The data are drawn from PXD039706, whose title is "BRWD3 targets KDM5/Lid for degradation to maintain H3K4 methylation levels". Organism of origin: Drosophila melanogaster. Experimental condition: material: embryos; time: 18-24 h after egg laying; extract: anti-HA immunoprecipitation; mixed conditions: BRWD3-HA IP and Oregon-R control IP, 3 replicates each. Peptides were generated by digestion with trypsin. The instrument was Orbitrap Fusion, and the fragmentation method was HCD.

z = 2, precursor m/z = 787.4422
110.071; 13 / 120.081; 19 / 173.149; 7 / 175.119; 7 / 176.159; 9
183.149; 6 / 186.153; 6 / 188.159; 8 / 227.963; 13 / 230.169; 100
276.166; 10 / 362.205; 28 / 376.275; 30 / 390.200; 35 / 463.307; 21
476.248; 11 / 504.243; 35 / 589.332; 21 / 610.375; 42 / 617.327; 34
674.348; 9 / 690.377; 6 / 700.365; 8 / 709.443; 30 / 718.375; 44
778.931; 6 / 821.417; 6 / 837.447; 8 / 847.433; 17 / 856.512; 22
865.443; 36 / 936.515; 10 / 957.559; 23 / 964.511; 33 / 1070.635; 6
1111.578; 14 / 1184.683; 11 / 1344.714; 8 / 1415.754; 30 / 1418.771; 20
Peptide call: (+229.16)-C(+57.02)NLTFVFSK(+229.16)
Confidence: confident
Alternatives: n/a
Monoisotopic mass: 1572.8740 Da
Precursor mass error: -2.6 ppm
Explained intensity: 81%
Bonds covered: 8 of 8
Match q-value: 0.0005
From protein: Ubiquitin-ribosomal protein eS31 fusion protein (RpS27A, P15357)
Position in protein: 144-152
Organism: Drosophila melanogaster
Measured neutral mass: 1572.870 Da
Peak labels: [(230.169, "whole tag"), (718.375, "b(4)"), (610.375, "y(3)"), (865.443, "b(5)"), (504.243, "b(2)"), (390.200, "b(1)"), (617.327, "b(3)"), (964.511, "b(6)"), (376.275, "y(1)"), (709.443, "y(4)"), (362.205, "a(1)"), (957.559, "y(6)"), (856.512, "y(5)"), (589.332, "a(3)"), (463.307, "y(2)"), (120.081, "imm(F)"), (847.433, "b(5)-H2O"), (1111.578, "b(7)"), (476.248, "a(2)"), (1184.683, "y(8)"), (936.515, "a(6)"), (700.365, "b(4)-H2O"), (837.447, "a(5)"), (778.931, "precursor-NH3++"), (1070.635, "y(7)"), (690.377, "a(4)")]